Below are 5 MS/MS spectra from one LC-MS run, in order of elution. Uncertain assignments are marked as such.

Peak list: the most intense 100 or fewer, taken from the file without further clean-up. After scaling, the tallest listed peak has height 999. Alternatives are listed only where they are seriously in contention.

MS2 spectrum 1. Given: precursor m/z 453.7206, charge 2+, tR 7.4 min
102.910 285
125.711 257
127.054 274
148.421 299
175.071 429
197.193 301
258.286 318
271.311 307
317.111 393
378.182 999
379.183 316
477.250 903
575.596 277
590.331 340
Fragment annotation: {"175.071": "a2", "317.111": "b3", "378.182": "y3", "379.183": "y3 M+1", "477.250": "y4", "590.331": "y5"}
Top candidate: DSNLVGC[Propionamide]K
How sure: about even

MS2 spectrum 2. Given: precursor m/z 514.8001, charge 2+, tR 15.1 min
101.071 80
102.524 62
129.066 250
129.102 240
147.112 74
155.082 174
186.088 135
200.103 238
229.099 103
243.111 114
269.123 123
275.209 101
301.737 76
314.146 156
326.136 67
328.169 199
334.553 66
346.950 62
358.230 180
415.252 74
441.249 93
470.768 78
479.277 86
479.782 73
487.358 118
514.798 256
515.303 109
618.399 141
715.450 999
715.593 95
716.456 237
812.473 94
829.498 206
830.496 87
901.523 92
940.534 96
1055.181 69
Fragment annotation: {"101.071": "a2", "129.066": "b2", "129.102": "y1-H2O", "147.112": "y1", "186.088": "internal AN", "200.103": "b3", "229.099": "internal PM", "243.111": "internal GAN", "275.209": "y2", "314.146": "b4", "328.169": "internal PMV", "358.230": "y6 2+", "415.252": "y7 2+", "441.249": "internal PMVL", "470.768": "y9-NH3 2+", "479.277": "y9 2+", "479.782": "y9 2+ M+1", "487.358": "y4", "514.798": "precursor 2+", "515.303": "precursor 2+ M+1", "618.399": "y5", "715.450": "y6", "716.456": "y6 M+1", "812.473": "y7-NH3", "829.498": "y7", "830.496": "y7 M+1", "940.534": "y9-NH3"}
Top candidate: AGANPMVLKK
How sure: almost certain

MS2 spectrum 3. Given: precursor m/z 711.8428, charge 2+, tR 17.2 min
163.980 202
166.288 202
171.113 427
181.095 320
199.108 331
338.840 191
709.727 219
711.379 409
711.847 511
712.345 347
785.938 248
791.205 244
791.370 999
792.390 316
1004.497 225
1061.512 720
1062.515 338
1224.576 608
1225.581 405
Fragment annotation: {"171.113": "a2", "181.095": "b2-H2O", "199.108": "b2", "711.847": "precursor 2+", "712.345": "precursor 2+ M+1", "1004.497": "y9", "1061.512": "y10", "1062.515": "y10 M+1", "1224.576": "y11", "1225.581": "y11 M+1"}
Top candidate: PTYGNVANSMNVR
How sure: highly likely

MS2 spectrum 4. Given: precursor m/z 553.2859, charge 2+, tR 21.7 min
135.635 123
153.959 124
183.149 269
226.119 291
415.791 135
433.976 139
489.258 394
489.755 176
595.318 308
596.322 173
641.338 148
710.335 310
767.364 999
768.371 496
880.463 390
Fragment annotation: {"226.119": "b3", "489.258": "y9 2+", "489.755": "y9 2+ M+1", "595.318": "y5", "596.322": "y5 M+1", "710.335": "y6", "767.364": "y7", "768.371": "y7 M+1", "880.463": "y8"}
Top candidate: AGPLGN[Deamidated]YLSGR
How sure: almost certain

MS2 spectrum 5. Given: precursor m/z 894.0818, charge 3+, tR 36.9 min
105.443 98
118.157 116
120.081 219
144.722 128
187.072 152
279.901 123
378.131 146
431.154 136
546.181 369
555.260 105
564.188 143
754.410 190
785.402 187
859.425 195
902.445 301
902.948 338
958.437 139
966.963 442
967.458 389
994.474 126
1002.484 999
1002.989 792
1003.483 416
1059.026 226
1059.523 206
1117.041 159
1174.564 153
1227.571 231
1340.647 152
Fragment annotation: {"120.081": "Imm-F", "187.072": "b2", "378.131": "internal FDD", "431.154": "b4-H2O", "546.181": "b5-H2O", "555.260": "y4", "564.188": "b5", "754.410": "y6", "785.402": "y13 2+", "902.445": "y15 2+", "902.948": "y15 2+ M+1", "958.437": "y16-NH3 2+", "966.963": "y16 2+", "967.458": "y16 2+ M+1", "1002.484": "y17 2+", "1002.989": "y17 2+ M+1", "1003.483": "y17 2+ M+2", "1059.026": "y18 2+", "1059.523": "y18 2+ M+1", "1227.571": "y10", "1340.647": "y11"}
Top candidate: EGFDDIAESFTQIC[Propionamide]VAEKAHENR
How sure: less likely

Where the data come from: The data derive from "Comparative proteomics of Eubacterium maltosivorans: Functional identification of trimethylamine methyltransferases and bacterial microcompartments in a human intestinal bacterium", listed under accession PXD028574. The specimen is from Eubacterium maltosivorans. Eubacterium maltosivorans, a human gut bacterium, was grown on different quaternary amines (carnitine, choline, betaine) and a further condition to identify proteins such as trimethylamine methyltransferases and bacterial microcompartment proteins involved in their degradation. Each condition was done in two biological replicates and analysed by shotgun proteomics. Recorded for this sample: material: cells; medium: basal medium with 2.5 g/L peptone and 2.5 g/L yeast extract; treatment: betaine; dose: 20 mM; time: late exponential phase. Digest: trypsin. Instrument = Orbitrap Exploris 480; fragmentation = HCD.